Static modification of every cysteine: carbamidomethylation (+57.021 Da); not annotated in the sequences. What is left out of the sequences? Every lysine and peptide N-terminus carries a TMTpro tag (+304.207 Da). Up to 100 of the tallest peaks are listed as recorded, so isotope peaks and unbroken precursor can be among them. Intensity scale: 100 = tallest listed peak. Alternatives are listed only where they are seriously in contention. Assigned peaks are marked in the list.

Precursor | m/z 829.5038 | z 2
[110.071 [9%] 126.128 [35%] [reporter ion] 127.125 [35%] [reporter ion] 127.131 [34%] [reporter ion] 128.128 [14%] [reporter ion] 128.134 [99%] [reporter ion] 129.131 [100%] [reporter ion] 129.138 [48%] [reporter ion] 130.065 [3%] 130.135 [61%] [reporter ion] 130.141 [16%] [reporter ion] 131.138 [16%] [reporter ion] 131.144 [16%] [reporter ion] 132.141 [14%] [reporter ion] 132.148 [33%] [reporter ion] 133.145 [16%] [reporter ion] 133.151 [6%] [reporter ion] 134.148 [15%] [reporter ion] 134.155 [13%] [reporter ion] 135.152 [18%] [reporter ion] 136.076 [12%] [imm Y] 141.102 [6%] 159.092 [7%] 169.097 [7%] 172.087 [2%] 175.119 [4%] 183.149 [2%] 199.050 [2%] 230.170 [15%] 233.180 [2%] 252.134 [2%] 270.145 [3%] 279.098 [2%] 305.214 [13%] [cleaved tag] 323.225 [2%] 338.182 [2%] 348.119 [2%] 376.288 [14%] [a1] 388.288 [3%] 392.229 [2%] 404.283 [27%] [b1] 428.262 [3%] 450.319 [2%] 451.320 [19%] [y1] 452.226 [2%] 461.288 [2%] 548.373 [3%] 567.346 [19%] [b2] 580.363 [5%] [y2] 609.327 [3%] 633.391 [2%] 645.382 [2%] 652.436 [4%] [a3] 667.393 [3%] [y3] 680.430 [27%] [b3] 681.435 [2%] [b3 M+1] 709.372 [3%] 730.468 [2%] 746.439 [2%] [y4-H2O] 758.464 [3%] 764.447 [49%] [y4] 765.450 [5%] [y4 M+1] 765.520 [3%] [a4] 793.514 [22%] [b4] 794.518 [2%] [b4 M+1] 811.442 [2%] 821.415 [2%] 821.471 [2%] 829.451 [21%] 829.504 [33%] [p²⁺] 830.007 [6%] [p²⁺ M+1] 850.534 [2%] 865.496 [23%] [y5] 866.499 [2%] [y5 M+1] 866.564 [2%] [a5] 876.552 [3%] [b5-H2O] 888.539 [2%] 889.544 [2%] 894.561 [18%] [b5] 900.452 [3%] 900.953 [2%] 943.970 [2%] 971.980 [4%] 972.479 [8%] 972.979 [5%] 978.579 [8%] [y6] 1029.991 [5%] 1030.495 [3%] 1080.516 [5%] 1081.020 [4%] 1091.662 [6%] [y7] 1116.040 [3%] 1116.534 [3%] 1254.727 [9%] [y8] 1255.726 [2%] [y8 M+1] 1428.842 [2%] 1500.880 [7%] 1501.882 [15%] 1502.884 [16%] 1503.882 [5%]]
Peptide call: VYLITPSEK, probability 99%
Modifications: only the fixed ones | Theoretical neutral mass: 1656.9948 Da | Error: -1.0 ppm | Share of listed intensity explained: 80% | Taxon: Mus musculus | Measured neutral mass: 1656.993 Da

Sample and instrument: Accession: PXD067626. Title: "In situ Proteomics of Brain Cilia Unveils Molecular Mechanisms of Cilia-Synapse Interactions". The sample was taken from Mus musculus. Conditions of this sample: extract: streptavidin-enriched biotinylated proteins; fraction: fraction 6. Proteins were digested with trypsin. Fragmented using HCD.